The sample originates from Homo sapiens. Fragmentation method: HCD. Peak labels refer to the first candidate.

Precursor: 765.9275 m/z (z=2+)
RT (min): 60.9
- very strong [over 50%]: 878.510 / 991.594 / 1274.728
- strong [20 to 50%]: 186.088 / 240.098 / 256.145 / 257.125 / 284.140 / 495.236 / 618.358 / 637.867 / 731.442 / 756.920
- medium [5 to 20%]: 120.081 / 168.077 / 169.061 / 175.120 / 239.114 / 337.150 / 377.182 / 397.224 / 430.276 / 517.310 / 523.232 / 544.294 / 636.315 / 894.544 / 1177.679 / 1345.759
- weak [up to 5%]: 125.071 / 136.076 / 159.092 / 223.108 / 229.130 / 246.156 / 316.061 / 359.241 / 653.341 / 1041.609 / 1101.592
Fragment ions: y1 +R = 175.120 | y2 +A = 246.156 | y3 +L = 359.241 | y4 +A = 430.276 | y5 +S = 517.310 | y6 +T = 618.358 | y7 +L = 731.442 | y8 +F = 878.510 | y9 +L = 991.594 | y10 +W = 1177.679 | y11 +P = 1274.728 | y11++ = 637.867 | y12 +A = 1345.759 | b2 +QG = 186.088 | b3 +A = 257.125 | b6 +PWL = 653.341 | b2-H2O = 168.077 | b2-NH3 = 169.061 | b3-H2O = 239.114 | b3-NH3 = 240.098 | b4-NH3 = 337.150 | b5-NH3 = 523.232 | b6-NH3 = 636.315 | a3 = 229.130 | p-H2O++ = 756.920 | internal PW-CO = 256.145 | internal PW = 284.140 | internal PWL = 397.224 | internal PWLF = 544.294 | imm F = 120.081 | imm W = 159.092
Best candidate: QGAPWLFLTSALAR
Certainty: 99%
Modified residues: none
Formula: C72H111N19O18
Theoretical neutral mass: 1529.8354 Da
Intensity explained: 92%
Cleavages seen: 12 of 13
Stretches of unproven order: Q1-G2